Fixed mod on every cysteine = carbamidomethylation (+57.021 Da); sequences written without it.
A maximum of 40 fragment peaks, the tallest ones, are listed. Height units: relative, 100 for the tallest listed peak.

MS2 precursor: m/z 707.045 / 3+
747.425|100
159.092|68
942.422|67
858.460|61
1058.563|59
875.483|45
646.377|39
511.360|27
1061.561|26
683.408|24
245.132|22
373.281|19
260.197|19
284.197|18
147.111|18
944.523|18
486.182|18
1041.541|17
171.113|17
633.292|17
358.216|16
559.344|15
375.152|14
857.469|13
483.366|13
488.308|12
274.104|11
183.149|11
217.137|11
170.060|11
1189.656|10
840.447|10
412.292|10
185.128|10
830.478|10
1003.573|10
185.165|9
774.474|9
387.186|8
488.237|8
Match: KVALVGDFNNWQTSADLLK
Confidence: high
Could also be: none
Elemental formula: C96H151N25O29 | Explained intensity: 75% | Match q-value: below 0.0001 | Order not fixed by the main ion series: K1-L4, G6-D7
Ions assigned:
- y7, 747.425
- immonium W, 159.092
- y8-NH3, 858.460
- b10, 1058.563
- y8, 875.483
- y6, 646.377
- b5, 511.360
- y9, 1061.561
- b7, 683.408
- y3, 373.281
- y2, 260.197
- internal-VAL, 284.197
- y1, 147.111
- b9, 944.523
- b10-NH3, 1041.541
- internal-VA, 171.113
- y5, 559.344
- internal-TSAD, 375.152
- y8-H2O, 857.469
- a5, 483.366
- y4, 488.308
- internal-SAD, 274.104
- b4, 412.292
- internal-AL, 185.128
- b8, 830.478
- internal-SADL, 387.186

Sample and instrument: The sample: organism: Treponema phagedenis; material: cell pellet. For digestion, trypsin was used. Analysis was carried out on Q Exactive.